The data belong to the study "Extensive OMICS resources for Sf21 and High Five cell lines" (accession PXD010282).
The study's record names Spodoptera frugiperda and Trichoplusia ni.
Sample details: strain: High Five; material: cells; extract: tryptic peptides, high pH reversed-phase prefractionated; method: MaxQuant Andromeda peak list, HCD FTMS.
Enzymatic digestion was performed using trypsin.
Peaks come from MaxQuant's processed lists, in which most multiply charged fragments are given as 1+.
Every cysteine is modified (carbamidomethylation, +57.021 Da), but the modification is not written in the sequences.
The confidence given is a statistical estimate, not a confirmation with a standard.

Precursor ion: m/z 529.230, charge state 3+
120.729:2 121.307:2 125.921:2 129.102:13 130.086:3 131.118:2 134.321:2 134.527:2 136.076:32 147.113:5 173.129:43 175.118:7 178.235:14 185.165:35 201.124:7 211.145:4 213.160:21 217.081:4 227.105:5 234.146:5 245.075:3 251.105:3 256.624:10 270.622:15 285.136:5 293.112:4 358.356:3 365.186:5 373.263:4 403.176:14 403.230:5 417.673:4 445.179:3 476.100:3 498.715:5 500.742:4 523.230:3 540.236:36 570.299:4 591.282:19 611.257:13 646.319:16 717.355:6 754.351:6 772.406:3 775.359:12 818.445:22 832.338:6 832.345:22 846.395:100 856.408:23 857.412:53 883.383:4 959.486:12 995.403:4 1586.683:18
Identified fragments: 147.113 y(1), 234.146 y(2), 365.186 y(3), 591.282 y(5), 754.351 y(6), 883.383 y(7), 403.176 b(3), 540.236 b(4), 270.622 b(4)++, 832.338 b(6), 995.403 b(7), 611.257 b(9)++, 129.102 y(1)-H2O, 130.086 y(1)-NH3, 523.230 p-H2O+++, 445.179 int PEMS, 136.076 Y immonium
Match: RMN(+0.98)HYEYPEMSK, probability 98%
Modifications: deamidation on N3
Elemental formula: C68H100N18O22S2
Explained intensity: 27%
Measured neutral mass: 1584.668 Da
Stretches of unproven order: R1-N3, P8-E9